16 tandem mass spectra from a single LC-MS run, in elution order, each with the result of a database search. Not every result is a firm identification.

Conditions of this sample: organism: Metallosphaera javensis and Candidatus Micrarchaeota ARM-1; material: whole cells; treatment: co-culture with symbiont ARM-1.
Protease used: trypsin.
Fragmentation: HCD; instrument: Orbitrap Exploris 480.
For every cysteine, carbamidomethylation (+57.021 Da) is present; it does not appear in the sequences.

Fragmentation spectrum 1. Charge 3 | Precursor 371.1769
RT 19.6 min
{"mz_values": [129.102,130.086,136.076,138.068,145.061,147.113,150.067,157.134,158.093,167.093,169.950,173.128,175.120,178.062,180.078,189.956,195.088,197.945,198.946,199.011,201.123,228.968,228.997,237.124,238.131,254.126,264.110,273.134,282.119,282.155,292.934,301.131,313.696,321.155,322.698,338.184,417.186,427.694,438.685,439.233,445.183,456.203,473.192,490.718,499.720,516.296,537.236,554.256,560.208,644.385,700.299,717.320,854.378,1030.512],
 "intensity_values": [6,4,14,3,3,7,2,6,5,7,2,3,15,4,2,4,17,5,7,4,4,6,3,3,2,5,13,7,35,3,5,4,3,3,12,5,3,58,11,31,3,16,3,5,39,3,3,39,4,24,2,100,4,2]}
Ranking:
- ISGHYDTYR	99%
Assignments:
136.076  immonium Y
145.061  int SG
158.093  y1-17
167.093  int GH-28
173.128  a2
175.120  y1
195.088  int GH
201.123  b2
264.110  int SGH-18
273.134  int HY-28
282.119  int SGH
301.131  int HY
321.155  y2-17
338.184  y2
427.694  y6(2+)
439.233  y3
445.183  int SGHY
456.203  y7(2+)
490.718  y8-18(2+)
499.720  y8(2+)
554.256  y4
700.299  y5-17
717.320  y5
854.378  y6

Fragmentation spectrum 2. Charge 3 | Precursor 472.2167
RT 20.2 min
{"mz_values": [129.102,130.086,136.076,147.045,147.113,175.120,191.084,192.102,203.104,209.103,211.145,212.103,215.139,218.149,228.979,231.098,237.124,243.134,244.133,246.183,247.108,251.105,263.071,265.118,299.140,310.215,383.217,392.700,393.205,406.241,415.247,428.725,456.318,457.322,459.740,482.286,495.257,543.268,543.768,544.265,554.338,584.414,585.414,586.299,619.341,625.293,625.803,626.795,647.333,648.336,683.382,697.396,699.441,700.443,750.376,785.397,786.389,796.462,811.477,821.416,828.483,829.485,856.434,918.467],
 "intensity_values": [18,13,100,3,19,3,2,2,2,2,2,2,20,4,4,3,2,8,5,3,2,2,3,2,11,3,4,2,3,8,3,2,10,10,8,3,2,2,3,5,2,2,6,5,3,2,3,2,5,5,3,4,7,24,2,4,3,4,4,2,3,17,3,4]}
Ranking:
- YDM(+15.99)APAMHVAHR	99%
Assignments:
136.076  immonium Y
175.120  y1
251.105  a2
383.217  y3
459.740  y8(2+)
482.286  y4
495.257  y9(2+)
619.341  y5
750.376  y6
821.416  y7
918.467  y8

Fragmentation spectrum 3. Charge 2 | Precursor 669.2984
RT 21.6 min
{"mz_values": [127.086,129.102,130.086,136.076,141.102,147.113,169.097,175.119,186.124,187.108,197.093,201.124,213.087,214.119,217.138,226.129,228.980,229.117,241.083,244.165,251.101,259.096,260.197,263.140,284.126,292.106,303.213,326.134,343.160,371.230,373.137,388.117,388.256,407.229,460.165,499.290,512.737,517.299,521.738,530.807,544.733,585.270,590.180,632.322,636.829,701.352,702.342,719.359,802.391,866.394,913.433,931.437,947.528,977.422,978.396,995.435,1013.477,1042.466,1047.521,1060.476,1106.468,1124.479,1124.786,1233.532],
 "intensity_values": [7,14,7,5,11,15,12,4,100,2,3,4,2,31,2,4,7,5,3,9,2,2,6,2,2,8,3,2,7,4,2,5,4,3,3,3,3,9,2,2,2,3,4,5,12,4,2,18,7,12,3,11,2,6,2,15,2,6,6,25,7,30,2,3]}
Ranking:
- NVEEM(+15.99)TDDQLK	99%
Assignments:
129.102  y1-18
130.086  y1-17
147.113  y1
186.124  a2
197.093  b2-17
201.124  int VE-28
214.119  b2
229.117  int VE
260.197  y2
326.134  b3-17
343.160  b3
371.230  y3-17
388.256  y3
460.165  int TDDQ
701.352  y6-18
719.359  y6
802.391  y7-64
866.394  y7
931.437  y8-64
977.422  y8-18
995.435  y8
1060.476  y9-64
1106.468  y9-18
1124.479  y9

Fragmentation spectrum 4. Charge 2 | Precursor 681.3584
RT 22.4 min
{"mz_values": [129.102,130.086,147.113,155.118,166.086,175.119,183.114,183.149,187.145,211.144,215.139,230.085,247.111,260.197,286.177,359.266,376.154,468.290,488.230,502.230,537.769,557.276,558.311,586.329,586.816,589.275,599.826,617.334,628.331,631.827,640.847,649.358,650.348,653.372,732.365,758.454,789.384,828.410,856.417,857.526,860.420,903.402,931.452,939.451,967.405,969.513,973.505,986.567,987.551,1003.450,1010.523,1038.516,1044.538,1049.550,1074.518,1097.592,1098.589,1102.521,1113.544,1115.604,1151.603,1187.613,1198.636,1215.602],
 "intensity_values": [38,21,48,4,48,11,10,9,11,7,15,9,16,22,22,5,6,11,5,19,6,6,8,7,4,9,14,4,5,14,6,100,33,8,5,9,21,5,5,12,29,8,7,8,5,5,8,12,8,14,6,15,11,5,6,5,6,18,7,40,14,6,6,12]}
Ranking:
- VM(+15.99)EEVNREVLK	98%
Assignments:
129.102  y1-18
130.086  y1-17
147.113  y1
183.114  b2-64
247.111  b2
260.197  y2
359.266  y3
376.154  b3
502.230  b8(2+)
558.311  y9(2+)
599.826  y10-64(2+)
631.827  y10(2+)
649.358  prec-64(2+)
758.454  y6
857.526  y7
939.451  b8-64
986.567  y8
1003.450  b8
1038.516  b9-64
1097.592  y9-18
1098.589  y9-17
1102.521  b9
1115.604  y9
1151.603  b10-64
1187.613  a10
1215.602  b10

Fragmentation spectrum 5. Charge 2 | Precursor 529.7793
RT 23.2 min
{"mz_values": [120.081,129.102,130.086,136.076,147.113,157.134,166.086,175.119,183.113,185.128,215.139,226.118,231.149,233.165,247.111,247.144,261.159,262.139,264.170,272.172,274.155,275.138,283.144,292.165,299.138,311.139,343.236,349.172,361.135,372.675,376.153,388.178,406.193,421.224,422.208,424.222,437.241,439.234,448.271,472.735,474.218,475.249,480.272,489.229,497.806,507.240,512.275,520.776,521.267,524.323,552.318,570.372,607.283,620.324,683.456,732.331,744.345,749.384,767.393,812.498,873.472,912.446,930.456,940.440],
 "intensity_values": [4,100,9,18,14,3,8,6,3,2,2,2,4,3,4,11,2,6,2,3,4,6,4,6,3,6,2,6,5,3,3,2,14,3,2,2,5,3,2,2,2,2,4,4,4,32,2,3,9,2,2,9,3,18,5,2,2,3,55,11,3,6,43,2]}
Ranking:
- KYFITGSDK	99%
Assignments:
120.081  immonium F
129.102  y1-18
130.086  y1-17
136.076  immonium Y
147.113  y1
215.139  int IT
233.165  int FI-28
261.159  int FI
262.139  y2
264.170  a2
274.155  b2-18
275.138  b2-17
283.144  int YF-28
292.165  b2
311.139  int YF
349.172  y3
361.135  int TGSD
388.178  y4-18
406.193  y4
421.224  b3-18
422.208  b3-17
424.222  int YFI
439.234  b3
489.229  y5-18
507.240  y5
520.776  prec-18(2+)
521.267  prec-17(2+)
524.323  a4
552.318  b4
620.324  y6
749.384  y7-18
767.393  y7
912.446  b8
930.456  y8

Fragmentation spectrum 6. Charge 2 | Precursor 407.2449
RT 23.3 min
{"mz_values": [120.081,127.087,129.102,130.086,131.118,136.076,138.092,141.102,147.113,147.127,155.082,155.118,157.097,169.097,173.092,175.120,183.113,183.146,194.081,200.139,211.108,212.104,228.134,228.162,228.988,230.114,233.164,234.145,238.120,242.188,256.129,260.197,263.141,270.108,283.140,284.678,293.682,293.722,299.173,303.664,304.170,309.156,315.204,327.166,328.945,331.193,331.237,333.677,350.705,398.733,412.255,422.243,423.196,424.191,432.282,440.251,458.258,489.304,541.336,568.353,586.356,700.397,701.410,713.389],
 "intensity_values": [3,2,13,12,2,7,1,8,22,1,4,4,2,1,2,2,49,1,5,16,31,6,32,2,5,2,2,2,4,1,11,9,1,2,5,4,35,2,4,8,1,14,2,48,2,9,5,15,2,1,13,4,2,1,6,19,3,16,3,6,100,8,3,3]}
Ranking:
- LNPGTAIK	99%
Assignments:
127.087  int PG-28
129.102  y1-18
130.086  y1-17
147.113  y1
155.082  int PG
173.092  int TA
200.139  a2
211.108  b2-17
212.104  int NP
228.134  b2
230.114  int GTA
238.120  int PGT-18
242.188  y2-18
256.129  int PGT
260.197  y2
284.678  y6-18(2+)
293.682  y6(2+)
327.166  int PGTA
331.237  y3
350.705  y7(2+)
398.733  prec-17(2+)
432.282  y4
440.251  int PGTAI
489.304  y5
586.356  y6
700.397  y7

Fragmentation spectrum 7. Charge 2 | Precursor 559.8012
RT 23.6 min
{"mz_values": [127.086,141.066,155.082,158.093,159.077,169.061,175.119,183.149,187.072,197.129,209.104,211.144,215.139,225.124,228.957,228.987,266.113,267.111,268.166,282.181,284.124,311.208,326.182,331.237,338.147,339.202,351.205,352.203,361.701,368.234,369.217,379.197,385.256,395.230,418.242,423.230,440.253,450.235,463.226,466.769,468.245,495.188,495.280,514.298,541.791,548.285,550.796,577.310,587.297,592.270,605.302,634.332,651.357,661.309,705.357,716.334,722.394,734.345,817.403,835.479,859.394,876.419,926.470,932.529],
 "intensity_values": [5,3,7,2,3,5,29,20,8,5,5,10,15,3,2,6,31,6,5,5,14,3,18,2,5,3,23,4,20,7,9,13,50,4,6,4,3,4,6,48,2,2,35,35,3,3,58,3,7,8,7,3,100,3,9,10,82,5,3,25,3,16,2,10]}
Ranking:
- EGPLAHEPIR	99%
Assignments:
127.086  int GP-28
155.082  int GP
158.093  y1-17
159.077  a2
169.061  b2-18
175.119  y1
183.149  int PL-28
187.072  b2
209.104  int AH
211.144  int PL
266.113  b3-18
267.111  int HE
268.166  int GPL
282.181  int PLA
284.124  b3
326.182  y5(2+)
338.147  int AHE
339.202  int GPLA
361.701  y6(2+)
379.197  b4-18
385.256  y3
418.242  y7(2+)
440.253  a5
450.235  b5-18
466.769  y8(2+)
468.245  b5
495.280  y9(2+)
514.298  y4
548.285  int PLAHE
550.796  prec-18(2+)
577.310  a6
587.297  b6-18
605.302  b6
634.332  y5-17
651.357  y5
716.334  b7-18
722.394  y6
734.345  b7
835.479  y7
926.470  b9-18
932.529  y8

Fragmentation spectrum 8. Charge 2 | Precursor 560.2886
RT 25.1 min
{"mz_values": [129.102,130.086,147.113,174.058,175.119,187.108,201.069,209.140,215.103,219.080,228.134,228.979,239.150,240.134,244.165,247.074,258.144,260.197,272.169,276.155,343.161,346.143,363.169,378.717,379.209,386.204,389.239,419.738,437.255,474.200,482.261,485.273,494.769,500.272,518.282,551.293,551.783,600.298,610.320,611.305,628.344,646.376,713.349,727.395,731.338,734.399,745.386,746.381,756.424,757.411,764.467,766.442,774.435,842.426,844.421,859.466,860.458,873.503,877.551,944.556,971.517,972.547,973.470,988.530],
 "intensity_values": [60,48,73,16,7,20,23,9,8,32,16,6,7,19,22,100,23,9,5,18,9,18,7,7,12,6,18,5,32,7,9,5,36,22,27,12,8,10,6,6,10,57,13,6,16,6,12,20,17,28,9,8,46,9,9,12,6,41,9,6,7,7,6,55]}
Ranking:
- MDVQKELEK	99%
Assignments:
129.102  y1-18
130.086  y1-17
147.113  y1
187.108  int DV-28
215.103  int DV
219.080  a2
228.134  int VQ
247.074  b2
258.144  y2-18
276.155  y2
343.161  int DVQ
346.143  b3
378.717  y6-18(2+)
379.209  y6-17(2+)
386.204  int QKE
389.239  y3
437.255  y7(2+)
474.200  b4
485.273  int VQKE
494.769  y8(2+)
500.272  y4-18
518.282  y4
646.376  y5
731.338  b6
756.424  y6-18
757.411  y6-17
774.435  y6
844.421  b7
873.503  y7
973.470  b8
988.530  y8

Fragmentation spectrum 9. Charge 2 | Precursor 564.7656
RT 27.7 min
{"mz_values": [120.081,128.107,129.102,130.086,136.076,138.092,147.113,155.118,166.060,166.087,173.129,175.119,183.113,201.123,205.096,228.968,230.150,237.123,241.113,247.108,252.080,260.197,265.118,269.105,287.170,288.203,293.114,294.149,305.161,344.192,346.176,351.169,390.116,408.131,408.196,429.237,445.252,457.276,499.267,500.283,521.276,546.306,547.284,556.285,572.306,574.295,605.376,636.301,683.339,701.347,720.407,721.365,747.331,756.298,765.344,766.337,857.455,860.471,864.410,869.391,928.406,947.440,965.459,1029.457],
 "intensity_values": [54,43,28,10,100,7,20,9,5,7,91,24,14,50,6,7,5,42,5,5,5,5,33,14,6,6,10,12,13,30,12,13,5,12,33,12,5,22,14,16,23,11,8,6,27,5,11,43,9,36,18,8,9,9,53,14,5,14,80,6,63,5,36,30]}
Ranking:
- VTYEDIGGM(+15.99)K	99%
Assignments:
129.102  y1-18
130.086  y1-17
136.076  immonium Y
147.113  y1
173.129  a2
183.113  b2-18
201.123  b2
230.150  y2-64
237.123  int TY-28
247.108  int TY-18
265.118  int TY
287.170  y3-64
293.114  int YE
294.149  y2
344.192  y4-64
346.176  b3-18
351.169  y3
408.196  y4
457.276  y5-64
521.276  y5
572.306  y6-64
636.301  y6
701.347  y7-64
747.331  y7-18
765.344  y7
864.410  y8-64
928.406  y8
965.459  y9-64
1029.457  y9

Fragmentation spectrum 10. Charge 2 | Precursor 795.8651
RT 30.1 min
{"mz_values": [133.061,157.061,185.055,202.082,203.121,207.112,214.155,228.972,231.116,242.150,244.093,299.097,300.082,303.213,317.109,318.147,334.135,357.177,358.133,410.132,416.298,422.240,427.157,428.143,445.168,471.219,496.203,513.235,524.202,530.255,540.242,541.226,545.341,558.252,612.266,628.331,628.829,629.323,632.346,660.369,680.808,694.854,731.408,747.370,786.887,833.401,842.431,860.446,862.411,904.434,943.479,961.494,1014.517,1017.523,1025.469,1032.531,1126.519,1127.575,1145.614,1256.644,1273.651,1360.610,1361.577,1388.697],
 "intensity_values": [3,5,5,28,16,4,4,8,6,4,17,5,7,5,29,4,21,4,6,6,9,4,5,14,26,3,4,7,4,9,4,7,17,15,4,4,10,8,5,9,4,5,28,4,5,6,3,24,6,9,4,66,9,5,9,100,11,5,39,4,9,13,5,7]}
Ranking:
- MVSFTYDDNGKTGR	90%
Assignments:
203.121  a2
231.116  b2
318.147  b3
513.235  y9(2+)
632.346  y6
680.808  y12(2+)
747.370  y7
862.411  y8
1025.469  y9
1126.519  y10
1360.610  y12

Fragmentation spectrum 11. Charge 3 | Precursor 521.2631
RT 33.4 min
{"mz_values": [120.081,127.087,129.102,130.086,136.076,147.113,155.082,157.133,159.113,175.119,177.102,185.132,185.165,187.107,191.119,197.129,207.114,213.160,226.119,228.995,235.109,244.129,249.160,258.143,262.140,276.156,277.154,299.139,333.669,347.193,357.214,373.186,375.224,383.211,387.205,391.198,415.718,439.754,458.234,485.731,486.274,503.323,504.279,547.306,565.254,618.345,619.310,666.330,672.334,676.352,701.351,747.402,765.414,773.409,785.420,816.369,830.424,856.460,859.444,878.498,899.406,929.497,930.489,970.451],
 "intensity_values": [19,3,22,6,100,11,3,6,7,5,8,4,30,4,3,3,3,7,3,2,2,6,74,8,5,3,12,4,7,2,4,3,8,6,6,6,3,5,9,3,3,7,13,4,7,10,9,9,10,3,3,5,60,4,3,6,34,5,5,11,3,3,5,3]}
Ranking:
- AFPPGSPEIPQEHR	55%
Assignments:
120.081  immonium F
175.119  y1
191.119  a2
333.669  y5(2+)
666.330  y5
672.334  y12(2+)

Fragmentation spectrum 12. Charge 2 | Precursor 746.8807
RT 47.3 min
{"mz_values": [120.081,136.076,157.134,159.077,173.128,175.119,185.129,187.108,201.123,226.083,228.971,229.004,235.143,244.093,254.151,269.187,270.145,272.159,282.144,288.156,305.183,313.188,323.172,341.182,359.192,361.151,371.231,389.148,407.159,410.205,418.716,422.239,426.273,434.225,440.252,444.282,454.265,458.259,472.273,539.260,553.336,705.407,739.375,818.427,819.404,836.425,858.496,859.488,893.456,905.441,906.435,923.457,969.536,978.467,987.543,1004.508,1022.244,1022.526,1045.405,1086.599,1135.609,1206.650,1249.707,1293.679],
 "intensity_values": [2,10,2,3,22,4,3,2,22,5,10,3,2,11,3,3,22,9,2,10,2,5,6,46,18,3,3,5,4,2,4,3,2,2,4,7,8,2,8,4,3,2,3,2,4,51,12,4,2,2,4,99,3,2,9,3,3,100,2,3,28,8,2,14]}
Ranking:
- ENYVEPTLIEASK	90%
Assignments:
136.076  immonium Y
226.083  b2-18
244.093  b2
288.156  y3-17
305.183  y3
389.148  b3-18
407.159  b3
434.225  y4
858.496  y8
969.536  y9-18
987.543  y9
1086.599  y10
Probable co-eluting peptide: SLSAIVSPTVNSYR (2+, m/z 747.40): y1 175.119, b2 201.123, b4 359.192, y4 539.260, y6 739.375, y7 836.425, y8 923.457, y9 1022.526, y10 1135.609, y11 1206.650, y12 1293.679

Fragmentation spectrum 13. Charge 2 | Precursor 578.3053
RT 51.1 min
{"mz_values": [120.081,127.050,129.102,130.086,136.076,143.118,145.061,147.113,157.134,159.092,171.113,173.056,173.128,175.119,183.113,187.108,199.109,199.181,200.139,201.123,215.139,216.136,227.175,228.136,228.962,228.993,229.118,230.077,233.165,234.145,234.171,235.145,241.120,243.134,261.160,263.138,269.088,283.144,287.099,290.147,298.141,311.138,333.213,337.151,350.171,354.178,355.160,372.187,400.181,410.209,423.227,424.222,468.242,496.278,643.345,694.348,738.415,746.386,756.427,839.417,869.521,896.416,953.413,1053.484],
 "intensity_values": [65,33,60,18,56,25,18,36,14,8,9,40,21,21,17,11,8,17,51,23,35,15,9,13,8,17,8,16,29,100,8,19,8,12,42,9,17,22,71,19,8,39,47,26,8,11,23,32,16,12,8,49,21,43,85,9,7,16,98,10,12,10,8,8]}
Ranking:
- GDNIIFYVSK	99%
Assignments:
120.081  immonium F
129.102  y1-18
130.086  y1-17
136.076  immonium Y
145.061  a2
147.113  y1
173.056  b2
187.108  int VS
199.181  int II-28
200.139  int NI-28
216.136  y2-18
227.175  int II
228.136  int NI
230.077  int DN
233.165  int IF-28
234.145  y2
235.145  int YV-28
261.160  int IF
263.138  int YV
269.088  b3-18
283.144  int FY-28
287.099  b3
311.138  int FY
333.213  y3
350.171  int YVS
372.187  a4
400.181  b4
410.209  int FYV
424.222  int IFY
496.278  y4
643.345  y5
738.415  y6-18
756.427  y6
869.521  y7

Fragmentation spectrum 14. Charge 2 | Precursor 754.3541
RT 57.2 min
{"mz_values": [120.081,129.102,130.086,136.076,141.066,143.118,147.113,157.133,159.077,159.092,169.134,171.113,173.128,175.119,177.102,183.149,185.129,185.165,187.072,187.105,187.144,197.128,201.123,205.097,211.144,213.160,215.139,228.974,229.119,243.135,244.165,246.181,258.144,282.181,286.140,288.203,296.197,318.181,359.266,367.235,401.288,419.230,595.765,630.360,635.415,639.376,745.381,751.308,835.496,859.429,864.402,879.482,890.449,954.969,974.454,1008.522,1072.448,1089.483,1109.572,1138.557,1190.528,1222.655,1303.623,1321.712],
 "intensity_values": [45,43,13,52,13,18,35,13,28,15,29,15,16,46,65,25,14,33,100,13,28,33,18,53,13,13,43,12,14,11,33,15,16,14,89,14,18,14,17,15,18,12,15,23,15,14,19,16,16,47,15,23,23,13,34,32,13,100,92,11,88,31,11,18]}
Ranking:
- GFLTDDNDNDIIR	99%
Assignments:
120.081  immonium F
175.119  y1
177.102  a2
205.097  b2
288.203  y2
318.181  b3
401.288  y3
419.230  b4
595.765  y10(2+)
630.360  y5
745.381  y6
859.429  y7
974.454  y8
1072.448  y9-17
1089.483  y9
1190.528  y10
1303.623  y11

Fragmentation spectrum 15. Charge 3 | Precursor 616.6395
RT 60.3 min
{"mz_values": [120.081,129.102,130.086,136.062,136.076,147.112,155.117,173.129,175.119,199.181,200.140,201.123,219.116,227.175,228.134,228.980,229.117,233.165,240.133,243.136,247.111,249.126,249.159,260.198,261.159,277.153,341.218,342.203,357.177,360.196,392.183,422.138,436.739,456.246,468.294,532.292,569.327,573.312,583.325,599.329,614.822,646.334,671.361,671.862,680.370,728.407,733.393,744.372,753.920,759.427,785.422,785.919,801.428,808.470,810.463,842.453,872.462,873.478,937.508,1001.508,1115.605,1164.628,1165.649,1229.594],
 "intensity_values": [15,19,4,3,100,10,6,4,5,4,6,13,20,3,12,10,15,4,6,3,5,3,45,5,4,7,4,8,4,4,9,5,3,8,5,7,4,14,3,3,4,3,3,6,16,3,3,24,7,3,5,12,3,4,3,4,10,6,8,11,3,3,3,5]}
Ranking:
- M(+15.99)VIAFLDGDHGGDMILK	90%
Assignments:
120.081  immonium F
129.102  y1-18
130.086  y1-17
147.112  y1
219.116  a2
247.111  b2
260.198  y2
360.196  b3
733.393  y7

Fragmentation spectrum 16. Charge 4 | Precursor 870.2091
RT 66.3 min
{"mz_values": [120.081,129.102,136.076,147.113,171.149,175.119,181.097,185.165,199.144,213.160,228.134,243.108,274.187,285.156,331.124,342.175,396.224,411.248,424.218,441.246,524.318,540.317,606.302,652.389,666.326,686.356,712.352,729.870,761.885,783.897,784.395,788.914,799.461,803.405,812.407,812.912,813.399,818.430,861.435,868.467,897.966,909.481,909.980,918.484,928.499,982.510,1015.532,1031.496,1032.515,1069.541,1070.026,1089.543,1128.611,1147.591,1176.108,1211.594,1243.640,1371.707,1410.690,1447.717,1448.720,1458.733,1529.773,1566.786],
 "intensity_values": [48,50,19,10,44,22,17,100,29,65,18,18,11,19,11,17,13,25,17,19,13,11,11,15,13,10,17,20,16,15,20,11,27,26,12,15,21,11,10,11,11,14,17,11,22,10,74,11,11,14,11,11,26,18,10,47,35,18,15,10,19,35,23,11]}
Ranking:
- VLFSEVSPRPHDTGLVTLASQDISEFQIHVR	99%
Assignments:
120.081  immonium F
175.119  y1
185.165  a2
213.160  b2
274.187  y2
331.124  int SQD
411.248  y3
652.389  y5
686.356  y11(2+)
729.870  y12(2+)
761.885  b14(2+)
799.461  y6
818.430  b15(2+)
909.481  b17-18(2+)
909.980  b17-17(2+)
918.484  b17(2+)
928.499  y7
1015.532  y8
1128.611  y9
1243.640  y10
1371.707  y11
1448.720  b13-17
1458.733  y12
1529.773  y13